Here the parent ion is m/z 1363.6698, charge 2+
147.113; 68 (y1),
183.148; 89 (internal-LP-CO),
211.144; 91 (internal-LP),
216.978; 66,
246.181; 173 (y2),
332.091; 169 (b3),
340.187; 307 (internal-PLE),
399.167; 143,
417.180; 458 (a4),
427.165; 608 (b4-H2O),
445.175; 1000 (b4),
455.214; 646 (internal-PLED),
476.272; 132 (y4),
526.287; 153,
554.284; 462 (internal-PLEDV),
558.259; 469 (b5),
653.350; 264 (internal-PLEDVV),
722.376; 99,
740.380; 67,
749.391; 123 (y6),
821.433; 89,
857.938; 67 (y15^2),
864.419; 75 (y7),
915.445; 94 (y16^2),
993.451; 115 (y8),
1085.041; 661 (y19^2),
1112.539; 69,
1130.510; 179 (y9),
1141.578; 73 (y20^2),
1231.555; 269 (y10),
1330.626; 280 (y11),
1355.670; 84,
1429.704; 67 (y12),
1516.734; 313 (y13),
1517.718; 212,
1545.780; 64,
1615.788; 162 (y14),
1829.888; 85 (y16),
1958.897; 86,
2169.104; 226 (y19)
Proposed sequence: C[Pyro-carbamidomethyl]TSLLPLEDVVSVVTHEDC[Carbamidomethyl]ITEVK - 70%
Neutral mass: 2725.325 Da

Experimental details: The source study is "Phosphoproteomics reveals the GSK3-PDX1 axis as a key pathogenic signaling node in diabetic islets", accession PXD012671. The study's record names Homo sapiens and Mus musculus. The sample: material: pancreatic islets. The enzyme used for digestion was trypsin. Spectra were acquired by HCD fragmentation; the instrument was Q Exactive.